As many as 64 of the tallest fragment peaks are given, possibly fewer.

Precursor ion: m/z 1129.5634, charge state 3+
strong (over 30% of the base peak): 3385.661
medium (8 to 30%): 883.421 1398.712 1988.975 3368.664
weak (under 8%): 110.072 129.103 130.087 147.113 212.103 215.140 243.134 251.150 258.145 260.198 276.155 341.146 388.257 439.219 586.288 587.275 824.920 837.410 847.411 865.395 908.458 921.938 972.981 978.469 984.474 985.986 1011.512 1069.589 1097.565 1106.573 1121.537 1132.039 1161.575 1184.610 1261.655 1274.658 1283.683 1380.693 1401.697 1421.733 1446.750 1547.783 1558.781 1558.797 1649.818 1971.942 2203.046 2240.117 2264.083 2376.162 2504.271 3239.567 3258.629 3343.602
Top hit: ELVTLRLEDDVDPNETTGQHLKPAEFYEK [near certain, 99%]
Elemental formula: C149H232N38O52
Matched intensity: 47%
Bonds covered: 16 of 28
Peak labels:
ion	m/z
y1	147.113
y2	276.155
y3	439.219
y4	586.288
y7	883.421
y8	1011.512
y10	1261.655
y12	1446.750
y13	1547.783
y14^2	824.920
y17	1988.975
y19	2203.046
b2	243.134
b9	1069.589
b10	1184.610
b11	1283.683
b12	1398.712
b20^2	1132.039
b21	2376.162
b22	2504.271
y1-H2O	129.103
y1-NH3	130.087
y2-H2O	258.145
y17-NH3	1971.942
y17-H2O^2	985.986
b12-H2O	1380.693
a2	215.140
PN internal	212.103
HL internal	251.150
PNE internal	341.146
imm(H)	110.072

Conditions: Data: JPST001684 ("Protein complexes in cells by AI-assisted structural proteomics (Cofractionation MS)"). Material from Bacillus subtilis subsp. subtilis str. 168 was analysed. Recorded for this sample: strain: 168. Cleaved with trypsin. The measurements were made on Q Exactive.